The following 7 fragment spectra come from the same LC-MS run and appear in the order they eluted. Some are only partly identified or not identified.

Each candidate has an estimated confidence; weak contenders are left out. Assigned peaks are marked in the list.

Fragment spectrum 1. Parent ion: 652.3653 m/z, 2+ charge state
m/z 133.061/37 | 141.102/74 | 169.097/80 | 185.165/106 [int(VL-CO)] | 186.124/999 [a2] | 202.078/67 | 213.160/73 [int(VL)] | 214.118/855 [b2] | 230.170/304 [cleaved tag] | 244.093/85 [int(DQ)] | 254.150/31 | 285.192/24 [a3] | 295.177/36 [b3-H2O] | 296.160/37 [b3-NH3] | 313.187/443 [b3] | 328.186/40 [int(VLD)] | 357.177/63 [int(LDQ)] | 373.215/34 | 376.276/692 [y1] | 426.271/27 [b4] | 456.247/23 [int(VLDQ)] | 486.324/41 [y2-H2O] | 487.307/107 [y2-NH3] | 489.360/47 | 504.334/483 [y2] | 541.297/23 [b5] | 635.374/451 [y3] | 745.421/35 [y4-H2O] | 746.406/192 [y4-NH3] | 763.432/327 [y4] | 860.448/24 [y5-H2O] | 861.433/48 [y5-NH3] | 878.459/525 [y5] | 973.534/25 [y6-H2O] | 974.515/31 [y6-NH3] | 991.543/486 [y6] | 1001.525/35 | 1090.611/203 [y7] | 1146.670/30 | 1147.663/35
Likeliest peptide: NVVLDQMQK[TMT6plex]
Probability correct: 99%
Precursor mass error: -0.6 ppm
Bonds covered: 7 of 8

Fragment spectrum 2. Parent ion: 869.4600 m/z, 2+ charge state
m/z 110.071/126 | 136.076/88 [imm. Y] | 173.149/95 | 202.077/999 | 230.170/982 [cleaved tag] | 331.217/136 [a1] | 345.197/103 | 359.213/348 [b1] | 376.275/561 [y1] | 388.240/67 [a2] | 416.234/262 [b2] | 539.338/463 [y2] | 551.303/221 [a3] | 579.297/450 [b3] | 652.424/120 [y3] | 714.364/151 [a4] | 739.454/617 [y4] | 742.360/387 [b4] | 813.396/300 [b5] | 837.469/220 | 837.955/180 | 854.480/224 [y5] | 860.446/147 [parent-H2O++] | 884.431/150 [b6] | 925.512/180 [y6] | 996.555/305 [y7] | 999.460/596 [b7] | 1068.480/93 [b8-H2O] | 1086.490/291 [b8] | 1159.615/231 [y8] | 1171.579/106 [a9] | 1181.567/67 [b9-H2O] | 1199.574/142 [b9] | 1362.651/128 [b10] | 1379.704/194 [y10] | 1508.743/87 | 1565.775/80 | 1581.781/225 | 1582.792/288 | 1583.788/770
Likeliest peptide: [TMT6plex]-EGYYAADSIYK[TMT6plex]
Probability correct: 99%
Precursor mass error: +1.6 ppm
Bonds covered: 10 of 10

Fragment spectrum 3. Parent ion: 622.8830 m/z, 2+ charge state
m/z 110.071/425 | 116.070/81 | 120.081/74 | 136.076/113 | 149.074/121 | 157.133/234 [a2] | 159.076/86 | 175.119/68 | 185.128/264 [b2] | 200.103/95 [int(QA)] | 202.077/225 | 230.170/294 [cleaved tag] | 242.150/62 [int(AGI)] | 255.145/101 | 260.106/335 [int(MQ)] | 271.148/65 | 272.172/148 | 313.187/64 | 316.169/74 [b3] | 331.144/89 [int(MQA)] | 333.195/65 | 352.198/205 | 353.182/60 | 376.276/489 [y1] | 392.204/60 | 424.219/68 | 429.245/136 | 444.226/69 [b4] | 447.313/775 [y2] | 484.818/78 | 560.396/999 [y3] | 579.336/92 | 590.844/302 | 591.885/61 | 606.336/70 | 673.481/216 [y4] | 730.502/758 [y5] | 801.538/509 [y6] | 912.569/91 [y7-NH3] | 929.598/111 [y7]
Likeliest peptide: ALMQAGIIAK[TMT6plex]
Probability correct: 99%
Precursor mass error: -0.9 ppm
Bonds covered: 8 of 9

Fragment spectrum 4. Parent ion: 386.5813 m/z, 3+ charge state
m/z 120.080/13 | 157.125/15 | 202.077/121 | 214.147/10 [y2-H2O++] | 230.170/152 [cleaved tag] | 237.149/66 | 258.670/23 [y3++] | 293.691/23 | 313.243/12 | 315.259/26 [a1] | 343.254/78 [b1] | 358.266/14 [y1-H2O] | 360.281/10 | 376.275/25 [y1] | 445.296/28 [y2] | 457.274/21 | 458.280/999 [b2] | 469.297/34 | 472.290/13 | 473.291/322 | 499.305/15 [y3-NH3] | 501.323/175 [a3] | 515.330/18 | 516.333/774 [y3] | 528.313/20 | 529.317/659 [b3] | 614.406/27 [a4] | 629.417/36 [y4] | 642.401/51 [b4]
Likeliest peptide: [TMT6plex]-LDALAS[Dehydrated]K[TMT6plex]
Probability correct: 90%
Precursor mass error: -0.1 ppm
Bonds covered: 6 of 6

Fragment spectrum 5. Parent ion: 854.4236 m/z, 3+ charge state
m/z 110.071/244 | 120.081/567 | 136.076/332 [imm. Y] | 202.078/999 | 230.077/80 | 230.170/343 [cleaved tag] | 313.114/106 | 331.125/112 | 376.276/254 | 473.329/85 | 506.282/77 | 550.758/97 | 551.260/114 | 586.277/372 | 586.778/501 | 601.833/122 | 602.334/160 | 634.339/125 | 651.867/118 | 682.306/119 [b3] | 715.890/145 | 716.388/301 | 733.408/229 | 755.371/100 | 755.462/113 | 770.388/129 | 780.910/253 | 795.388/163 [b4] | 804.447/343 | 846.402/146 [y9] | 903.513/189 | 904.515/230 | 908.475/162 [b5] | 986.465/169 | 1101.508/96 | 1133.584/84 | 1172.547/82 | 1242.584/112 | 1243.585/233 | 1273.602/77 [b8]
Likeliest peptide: [TMT6plex]-YC[Carbamidomethyl]EIIYSDLNTIEVNGGGSAR selected as M+1
Probability correct: 80%

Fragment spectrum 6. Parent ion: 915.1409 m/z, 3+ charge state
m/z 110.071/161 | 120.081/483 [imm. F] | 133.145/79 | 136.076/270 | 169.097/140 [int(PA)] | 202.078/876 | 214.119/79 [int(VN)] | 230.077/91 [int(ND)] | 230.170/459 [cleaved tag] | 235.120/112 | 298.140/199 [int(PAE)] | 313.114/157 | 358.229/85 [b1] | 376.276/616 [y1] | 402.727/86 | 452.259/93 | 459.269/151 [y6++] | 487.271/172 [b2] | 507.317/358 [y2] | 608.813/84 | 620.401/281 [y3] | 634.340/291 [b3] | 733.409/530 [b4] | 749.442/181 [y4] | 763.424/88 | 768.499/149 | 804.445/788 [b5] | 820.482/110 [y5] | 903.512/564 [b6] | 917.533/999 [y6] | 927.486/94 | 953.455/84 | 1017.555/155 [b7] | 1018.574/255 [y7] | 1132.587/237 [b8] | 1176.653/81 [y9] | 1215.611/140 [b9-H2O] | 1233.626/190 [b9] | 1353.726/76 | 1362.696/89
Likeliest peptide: [TMT6plex]-QEFVAVNDTFGESATPAELMK[TMT6plex] selected as M+1
Probability correct: 99%
Bonds covered: 17 of 20

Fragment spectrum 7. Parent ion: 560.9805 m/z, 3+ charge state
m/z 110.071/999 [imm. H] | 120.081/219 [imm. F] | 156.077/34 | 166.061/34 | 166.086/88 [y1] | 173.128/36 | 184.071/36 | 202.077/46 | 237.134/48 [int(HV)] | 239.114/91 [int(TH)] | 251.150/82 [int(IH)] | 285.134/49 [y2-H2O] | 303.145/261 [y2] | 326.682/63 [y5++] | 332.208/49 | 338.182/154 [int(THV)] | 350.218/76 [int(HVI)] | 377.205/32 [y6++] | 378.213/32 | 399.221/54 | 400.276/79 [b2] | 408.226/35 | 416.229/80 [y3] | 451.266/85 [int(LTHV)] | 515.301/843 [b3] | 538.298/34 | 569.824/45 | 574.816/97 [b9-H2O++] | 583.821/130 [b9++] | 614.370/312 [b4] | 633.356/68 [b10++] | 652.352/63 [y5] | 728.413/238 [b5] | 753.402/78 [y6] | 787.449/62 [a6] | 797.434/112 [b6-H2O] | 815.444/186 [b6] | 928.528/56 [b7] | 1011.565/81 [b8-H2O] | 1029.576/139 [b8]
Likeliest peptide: [TMT6plex]-GLDVNSLTHVIHF
Probability correct: 99%
Precursor mass error: -0.1 ppm
Bonds covered: 11 of 12

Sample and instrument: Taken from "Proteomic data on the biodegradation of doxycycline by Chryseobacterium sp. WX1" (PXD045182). The biological material was derived from Chryseobacterium sp. P567. Recorded for this sample: strain: WX1; material: cells; time: 24 h; medium: doxycycline degradation medium. The digest was prepared with trypsin. Fragment spectra were generated by HCD and measured on Orbitrap Exploris 480.